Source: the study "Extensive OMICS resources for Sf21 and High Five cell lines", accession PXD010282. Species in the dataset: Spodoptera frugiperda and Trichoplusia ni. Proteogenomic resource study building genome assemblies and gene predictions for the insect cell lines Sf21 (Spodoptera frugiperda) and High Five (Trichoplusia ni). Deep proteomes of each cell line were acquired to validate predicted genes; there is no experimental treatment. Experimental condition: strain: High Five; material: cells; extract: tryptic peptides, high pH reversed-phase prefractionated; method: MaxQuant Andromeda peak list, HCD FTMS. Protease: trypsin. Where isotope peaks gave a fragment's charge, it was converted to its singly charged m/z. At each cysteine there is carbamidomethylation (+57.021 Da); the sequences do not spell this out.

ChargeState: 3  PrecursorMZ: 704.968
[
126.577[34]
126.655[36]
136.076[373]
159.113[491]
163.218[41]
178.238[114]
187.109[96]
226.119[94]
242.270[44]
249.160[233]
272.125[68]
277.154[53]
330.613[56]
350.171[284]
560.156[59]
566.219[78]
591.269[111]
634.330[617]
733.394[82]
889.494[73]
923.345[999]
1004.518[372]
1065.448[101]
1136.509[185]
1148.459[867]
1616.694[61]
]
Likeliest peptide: SVYILDCNPQGCDQQCR
Confidence: fairly confident
Modifications: only the fixed ones; Elemental formula: C84H133N27O31S3; Explained intensity: 65%; Protein's organism: Trichoplusia ni; Neutral mass: 2111.882 Da; Order not fixed by the main ion series: S1-V2, I4-N8, P9-Q10, G11-D13, Q14-R17
Fragment annotation: [(591.269, "y4"), (923.345, "y7"), (1148.459, "y9"), (187.109, "b2"), (350.171, "b3"), (566.219, "y9-NH3 2+"), (159.113, "a2"), (226.119, "int. PQ"), (249.160, "int. YI-CO"), (277.154, "int. YI"), (136.076, "Imm-Y")]